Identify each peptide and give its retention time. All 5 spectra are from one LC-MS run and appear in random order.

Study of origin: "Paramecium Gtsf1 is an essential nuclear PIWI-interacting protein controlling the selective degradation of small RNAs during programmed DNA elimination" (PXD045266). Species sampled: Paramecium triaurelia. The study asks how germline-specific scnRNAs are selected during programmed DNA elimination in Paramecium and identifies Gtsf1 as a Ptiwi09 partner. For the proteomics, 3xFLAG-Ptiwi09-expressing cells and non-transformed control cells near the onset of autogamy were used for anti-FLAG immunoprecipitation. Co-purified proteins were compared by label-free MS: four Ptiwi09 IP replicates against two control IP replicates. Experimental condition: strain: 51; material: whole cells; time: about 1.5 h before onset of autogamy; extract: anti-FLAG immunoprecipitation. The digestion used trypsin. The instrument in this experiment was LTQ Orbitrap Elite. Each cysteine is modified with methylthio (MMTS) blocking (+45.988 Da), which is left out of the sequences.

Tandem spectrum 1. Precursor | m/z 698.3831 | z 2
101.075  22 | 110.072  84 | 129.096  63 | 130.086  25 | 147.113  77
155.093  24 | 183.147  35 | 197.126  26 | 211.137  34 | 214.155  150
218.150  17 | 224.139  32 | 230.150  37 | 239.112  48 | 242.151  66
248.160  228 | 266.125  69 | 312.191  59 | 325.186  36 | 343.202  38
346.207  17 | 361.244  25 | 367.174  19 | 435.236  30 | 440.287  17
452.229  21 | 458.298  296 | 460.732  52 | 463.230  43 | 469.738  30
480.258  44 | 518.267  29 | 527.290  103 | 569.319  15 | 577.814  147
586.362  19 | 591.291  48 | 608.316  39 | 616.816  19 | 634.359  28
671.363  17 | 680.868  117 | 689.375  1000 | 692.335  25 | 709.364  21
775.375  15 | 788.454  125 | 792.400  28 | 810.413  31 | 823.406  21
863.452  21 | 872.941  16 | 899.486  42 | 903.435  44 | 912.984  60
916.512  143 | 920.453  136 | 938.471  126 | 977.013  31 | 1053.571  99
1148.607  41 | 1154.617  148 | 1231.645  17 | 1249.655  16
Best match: QITHQTTQPLTK
Reliability: 0.99
Fragment matches: 110.072 [immonium H] | 130.086 [y(1)-NH3] | 147.113 [y(1)] | 214.155 [a(2)] | 224.139 [b(2)-H2O] | 230.150 [y(2)-H2O] | 239.112 [int TH] | 242.151 [b(2)] | 248.160 [y(2)] | 266.125 [int HQ] | 312.191 [int PLT] | 325.186 [b(3)-H2O] | 343.202 [b(3)] | 361.244 [y(3)] | 367.174 [int THQ] | 440.287 [y(4)-H2O] | 458.298 [y(4)] | 460.732 [b(8)-H2O^2] | 463.230 [b(4)-NH3] | 469.738 [b(8)^2] | 480.258 [b(4)] | 518.267 [b(9)^2] | 527.290 [y(9)^2] | 577.814 [y(10)^2] | 586.362 [y(5)] | 591.291 [b(5)-NH3] | 608.316 [b(5)] | 616.816 [b(11)-NH3^2] | 634.359 [y(11)^2] | 689.375 [precursor-H2O^2] | 692.335 [b(6)-NH3] | 709.364 [b(6)] | 788.454 [y(7)] | 792.400 [b(7)-H2O] | 810.413 [b(7)] | 899.486 [y(8)-NH3] | 916.512 [y(8)] | 920.453 [b(8)-H2O] | 938.471 [b(8)] | 1053.571 [y(9)] | 1148.607 [b(10)] | 1154.617 [y(10)] | 1231.645 [b(11)-H2O] | 1249.655 [b(11)]
RT (min): 25.0

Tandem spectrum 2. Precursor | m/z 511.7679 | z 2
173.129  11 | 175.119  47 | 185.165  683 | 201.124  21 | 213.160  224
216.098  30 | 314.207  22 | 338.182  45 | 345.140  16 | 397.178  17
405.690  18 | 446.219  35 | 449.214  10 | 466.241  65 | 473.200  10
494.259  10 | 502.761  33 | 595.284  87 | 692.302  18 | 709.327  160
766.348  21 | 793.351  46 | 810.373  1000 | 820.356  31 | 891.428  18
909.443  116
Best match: LVTNEQYR
Reliability: 0.99
Fragment matches: 173.129 [int VT-CO] | 175.119 [y(1)] | 185.165 [a(2)] | 201.124 [int VT] | 213.160 [b(2)] | 216.098 [int TN] | 314.207 [b(3)] | 338.182 [y(2)] | 345.140 [int TNE] | 397.178 [y(6)-NH3^2] | 405.690 [y(6)^2] | 446.219 [y(7)-H2O^2] | 449.214 [y(3)-NH3] | 466.241 [y(3)] | 473.200 [int TNEQ] | 502.761 [precursor-H2O^2] | 595.284 [y(4)] | 692.302 [y(5)-NH3] | 709.327 [y(5)] | 793.351 [y(6)-NH3] | 810.373 [y(6)] | 891.428 [y(7)-H2O] | 909.443 [y(7)]
RT (min): 27.7

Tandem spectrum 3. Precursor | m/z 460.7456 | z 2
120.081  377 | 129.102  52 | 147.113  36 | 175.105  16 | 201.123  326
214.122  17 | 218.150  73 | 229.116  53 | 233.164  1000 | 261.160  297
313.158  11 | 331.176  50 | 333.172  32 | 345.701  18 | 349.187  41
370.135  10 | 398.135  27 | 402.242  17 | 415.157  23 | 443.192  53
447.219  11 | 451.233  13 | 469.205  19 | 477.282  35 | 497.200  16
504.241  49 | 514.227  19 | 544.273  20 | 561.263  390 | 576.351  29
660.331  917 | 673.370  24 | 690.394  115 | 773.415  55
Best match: FIVGGNDAK
Reliability: 0.99
Fragment matches: 120.081 [immonium F] | 129.102 [y(1)-H2O] | 147.113 [y(1)] | 201.123 [y(2)-NH3] | 218.150 [y(2)] | 233.164 [a(2)] | 261.160 [b(2)] | 447.219 [y(4)] | 504.241 [y(5)] | 561.263 [y(6)] | 660.331 [y(7)] | 773.415 [y(8)]
RT (min): 38.0

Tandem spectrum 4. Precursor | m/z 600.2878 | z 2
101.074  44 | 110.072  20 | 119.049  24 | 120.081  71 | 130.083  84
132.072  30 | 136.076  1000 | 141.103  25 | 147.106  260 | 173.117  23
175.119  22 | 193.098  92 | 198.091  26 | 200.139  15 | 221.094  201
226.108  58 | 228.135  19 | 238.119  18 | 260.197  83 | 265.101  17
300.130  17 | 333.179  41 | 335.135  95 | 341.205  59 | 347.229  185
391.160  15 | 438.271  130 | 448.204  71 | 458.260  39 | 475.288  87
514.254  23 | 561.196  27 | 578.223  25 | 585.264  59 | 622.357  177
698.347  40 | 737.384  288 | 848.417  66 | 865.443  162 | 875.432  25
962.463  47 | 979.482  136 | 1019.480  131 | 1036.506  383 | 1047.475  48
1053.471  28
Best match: YGNQDFQSIK
Reliability: 0.99
Fragment matches: 120.081 [immonium F] | 136.076 [immonium Y] | 193.098 [a(2)] | 221.094 [b(2)] | 260.197 [y(2)] | 300.130 [int GNQ] | 335.135 [b(3)] | 347.229 [y(3)] | 391.160 [int QDF] | 458.260 [y(4)-NH3] | 475.288 [y(4)] | 561.196 [b(5)-NH3] | 578.223 [b(5)] | 622.357 [y(5)] | 737.384 [y(6)] | 848.417 [y(7)-NH3] | 865.443 [y(7)] | 962.463 [y(8)-NH3] | 979.482 [y(8)] | 1019.480 [y(9)-NH3] | 1036.506 [y(9)] | 1053.471 [b(9)]
RT (min): 41.1

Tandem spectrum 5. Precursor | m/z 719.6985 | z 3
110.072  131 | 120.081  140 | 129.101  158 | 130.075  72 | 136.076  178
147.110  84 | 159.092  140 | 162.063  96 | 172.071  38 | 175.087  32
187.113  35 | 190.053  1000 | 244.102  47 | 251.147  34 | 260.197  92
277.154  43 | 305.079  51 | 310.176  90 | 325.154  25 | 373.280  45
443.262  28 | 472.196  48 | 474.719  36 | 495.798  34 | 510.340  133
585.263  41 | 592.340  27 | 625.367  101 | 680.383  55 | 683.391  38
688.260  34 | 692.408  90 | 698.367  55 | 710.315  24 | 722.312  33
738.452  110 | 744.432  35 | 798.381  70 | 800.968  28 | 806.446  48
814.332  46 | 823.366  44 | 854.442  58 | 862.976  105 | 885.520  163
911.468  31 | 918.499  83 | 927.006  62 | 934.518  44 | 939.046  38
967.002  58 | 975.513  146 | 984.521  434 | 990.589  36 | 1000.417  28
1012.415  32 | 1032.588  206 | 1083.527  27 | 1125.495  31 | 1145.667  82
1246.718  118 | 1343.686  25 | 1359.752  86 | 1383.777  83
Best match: [+42.0106]-M[+15.9949]DQNNLHTLFFIDHILK
Reliability: 0.99
Fragment matches: 110.072 [immonium H] | 120.081 [immonium F] | 129.101 [y(1)-H2O] | 147.110 [y(1)] | 190.053 [b(1)] | 260.197 [y(2)] | 305.079 [b(2)] | 373.280 [y(3)] | 443.262 [y(7)^2] | 510.340 [y(4)] | 625.367 [y(5)] | 683.391 [y(11)-H2O^2] | 698.367 [precursor-CH4SO^3] | 710.315 [b(11)^2] | 738.452 [y(6)] | 862.976 [y(14)^2] | 885.520 [y(7)] | 918.499 [y(15)-NH3^2] | 927.006 [y(15)^2] | 975.513 [y(16)-H2O^2] | 984.521 [y(16)^2] | 1012.415 [b(8)] | 1032.588 [y(8)] | 1125.495 [b(9)] | 1145.667 [y(9)] | 1246.718 [y(10)] | 1383.777 [y(11)]
RT (min): 116.4